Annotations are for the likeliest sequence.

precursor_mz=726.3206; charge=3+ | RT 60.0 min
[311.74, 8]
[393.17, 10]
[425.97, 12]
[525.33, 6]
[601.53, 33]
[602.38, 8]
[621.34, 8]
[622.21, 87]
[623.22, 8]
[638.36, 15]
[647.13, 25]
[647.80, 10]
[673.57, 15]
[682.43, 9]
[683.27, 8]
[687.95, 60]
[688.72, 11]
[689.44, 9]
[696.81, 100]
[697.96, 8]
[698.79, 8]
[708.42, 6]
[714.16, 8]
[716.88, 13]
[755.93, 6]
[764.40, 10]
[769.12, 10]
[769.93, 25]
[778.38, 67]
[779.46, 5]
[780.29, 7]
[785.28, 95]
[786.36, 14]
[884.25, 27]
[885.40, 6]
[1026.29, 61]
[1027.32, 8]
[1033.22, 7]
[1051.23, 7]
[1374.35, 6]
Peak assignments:
- 311.74: y6(2+)
- 393.17: y7(2+)
- 525.33: y5
- 622.21: y6
- 623.22: y6 iso1
- 638.36: b11-18(2+)
- 647.13: b11(2+)
- 687.95: b12-18(2+)
- 696.81: b12(2+)
- 769.12: b13-18(2+)
- 778.38: b13(2+)
- 785.28: y7
- 786.36: y7 iso1
- 884.25: y8
- 885.40: y8 iso1
- 1033.22: b8-18
- 1051.23: b8
- 1374.35: b12-18
Sequences that fit:
* ENEC[Carbamidomethyl]HFYAGGQVYPGEASR[Label:13C(6)] [0.90]
Mods: carbamidomethylation on C4 and a heavy SILAC label on R19
Chemical formula: C87[13C]6H131N27O32S
Bonds covered: 5 of 18
Organism: Mus musculus
Observed mass: 2175.940 Da
Order taken from the database: E1-A8, G9-Q11, G15-R19

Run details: The sample was sourced from Mus musculus. Recorded for this sample: strain: TtT/GF; material: cultured cells; silac mix: vehicle (light) and TGFβ (heavy); fraction: fraction 4. Digest: trypsin. Mass spectrometer: LTQ Orbitrap. Fragment tolerance: 0.5 m/z.